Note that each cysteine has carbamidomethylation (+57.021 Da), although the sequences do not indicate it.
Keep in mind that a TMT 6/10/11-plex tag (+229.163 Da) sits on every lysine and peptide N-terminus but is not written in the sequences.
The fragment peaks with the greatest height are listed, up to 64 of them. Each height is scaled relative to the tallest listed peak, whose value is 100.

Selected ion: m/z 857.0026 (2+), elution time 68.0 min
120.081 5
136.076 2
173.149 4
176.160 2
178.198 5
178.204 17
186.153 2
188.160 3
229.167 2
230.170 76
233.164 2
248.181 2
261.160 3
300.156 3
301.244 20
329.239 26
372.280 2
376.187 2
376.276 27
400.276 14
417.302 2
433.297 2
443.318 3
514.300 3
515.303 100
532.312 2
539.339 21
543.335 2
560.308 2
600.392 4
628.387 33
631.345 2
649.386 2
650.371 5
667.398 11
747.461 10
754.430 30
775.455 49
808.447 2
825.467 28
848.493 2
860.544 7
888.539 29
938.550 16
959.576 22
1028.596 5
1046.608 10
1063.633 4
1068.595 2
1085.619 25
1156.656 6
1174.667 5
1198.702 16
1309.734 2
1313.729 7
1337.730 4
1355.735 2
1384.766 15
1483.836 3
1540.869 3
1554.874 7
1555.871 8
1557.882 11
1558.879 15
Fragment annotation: y1 +K = 376.276, y2 +Y = 539.339, y3 +Q = 667.398, y4 +S = 754.430, y5 +A = 825.467, y6 +L = 938.550, y7 +F = 1085.619, y8 +I = 1198.702, y9 +D = 1313.729, y10 +A = 1384.766, b1 +V = 329.239, b2 +A = 400.276, b3 +D = 515.303, b4 +I = 628.387, b5 +F = 775.455, b6 +L = 888.539, b7 +A = 959.576, b8 +S = 1046.608, b9 +Q = 1174.667, b10 +Y = 1337.730, y3-H2O = 649.386, y3-NH3 = 650.371, y5-NH3 = 808.447, y7-NH3 = 1068.595, b8-H2O = 1028.596, b9-H2O = 1156.656, a1 = 301.244, a2 = 372.280, a4 = 600.392, a5 = 747.461, a6 = 860.544, a10 = 1309.734, p-NH3 2+ = 848.493, int. IF-CO = 233.164, int. IF = 261.160, int. ADI = 300.156, int. DIF = 376.187, immonium F = 120.081, immonium Y = 136.076, whole tag = 230.170
Likeliest peptide: VADIFLASQYK 0.99
Calculated monoisotopic mass: 1711.9915 Da
Mass error: -0.5 ppm
Explained intensity: 86%
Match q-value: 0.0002

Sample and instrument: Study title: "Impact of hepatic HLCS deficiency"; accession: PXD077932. Sample species: Mus musculus. Sample details: run type: fraction series; material: liver; genotype: Hlcs floxed; time: 24 h fasted; tmt mix: eGFP-injected control and iCre-injected Hlcs liver knockout; fraction: 12. Protease used: trypsin. Measured on Orbitrap Fusion Lumos (HCD).